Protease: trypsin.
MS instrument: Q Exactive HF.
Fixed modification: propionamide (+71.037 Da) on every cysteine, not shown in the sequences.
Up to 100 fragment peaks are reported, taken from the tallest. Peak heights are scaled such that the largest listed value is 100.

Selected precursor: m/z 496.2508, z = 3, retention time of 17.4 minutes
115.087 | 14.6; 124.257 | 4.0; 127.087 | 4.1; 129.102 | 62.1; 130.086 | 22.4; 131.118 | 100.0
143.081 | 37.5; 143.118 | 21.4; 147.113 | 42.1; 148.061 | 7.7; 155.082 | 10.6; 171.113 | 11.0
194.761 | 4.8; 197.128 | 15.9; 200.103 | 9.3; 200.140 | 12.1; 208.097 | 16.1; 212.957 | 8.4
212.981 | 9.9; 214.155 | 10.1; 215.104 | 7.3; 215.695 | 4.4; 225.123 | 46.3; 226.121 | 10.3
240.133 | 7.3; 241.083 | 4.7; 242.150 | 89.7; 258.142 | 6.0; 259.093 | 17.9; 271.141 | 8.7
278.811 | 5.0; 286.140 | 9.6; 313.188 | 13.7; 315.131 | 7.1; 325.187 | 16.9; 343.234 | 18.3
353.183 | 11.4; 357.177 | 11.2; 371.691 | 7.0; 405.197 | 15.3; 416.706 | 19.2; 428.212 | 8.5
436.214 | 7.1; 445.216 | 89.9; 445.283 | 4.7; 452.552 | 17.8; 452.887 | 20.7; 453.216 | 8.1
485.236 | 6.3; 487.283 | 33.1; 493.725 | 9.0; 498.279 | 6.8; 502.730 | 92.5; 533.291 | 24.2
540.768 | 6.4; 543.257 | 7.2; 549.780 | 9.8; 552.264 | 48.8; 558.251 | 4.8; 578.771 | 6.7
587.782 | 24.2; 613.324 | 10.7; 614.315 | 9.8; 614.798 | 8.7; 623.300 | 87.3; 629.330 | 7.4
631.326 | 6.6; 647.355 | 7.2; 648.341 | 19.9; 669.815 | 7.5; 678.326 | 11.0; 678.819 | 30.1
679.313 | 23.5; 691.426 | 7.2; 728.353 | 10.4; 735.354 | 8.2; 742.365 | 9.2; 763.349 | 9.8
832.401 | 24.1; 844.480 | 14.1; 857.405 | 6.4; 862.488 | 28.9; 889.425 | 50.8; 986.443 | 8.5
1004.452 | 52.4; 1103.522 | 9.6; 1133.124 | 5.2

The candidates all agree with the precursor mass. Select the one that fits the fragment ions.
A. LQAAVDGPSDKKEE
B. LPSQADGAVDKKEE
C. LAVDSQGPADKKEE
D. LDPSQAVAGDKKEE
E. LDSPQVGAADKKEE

Candidate A: LQAAVDGPSDKKEE. b and y ions matched to peaks: 16 for A, 3 for B, 4 for C, 3 for D and 3 for E.

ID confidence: confident
Annotated peaks: {"115.09": "int AA-CO", "127.09": "int GP-CO", "143.08": "int AA", "143.12": "int AV-CO", "148.06": "y1", "155.08": "int GP", "171.11": "int AV", "200.10": "int QA", "214.16": "a2", "215.10": "int VD", "225.12": "b2-NH3", "242.15": "b2", "258.14": "y4-H2O(2+)", "259.09": "y2-H2O", "271.14": "int QAA", "286.14": "int AVD", "313.19": "b3", "357.18": "int AAVD", "405.20": "y3", "416.71": "y7(2+)", "428.21": "int PSDK", "436.21": "y8-H2O(2+)", "445.22": "y8(2+)", "493.73": "y9-H2O(2+)", "502.73": "y9(2+)", "533.29": "y4", "543.26": "y10-H2O(2+)", "552.26": "y10(2+)", "578.77": "y11-H2O(2+)", "587.78": "y11(2+)", "623.30": "y12(2+)", "678.33": "y13-H2O(2+)", "678.82": "y13-NH3(2+)", "735.35": "y6", "832.40": "y7", "889.43": "y8", "986.44": "y9-H2O", "1004.45": "y9", "1103.52": "y10"}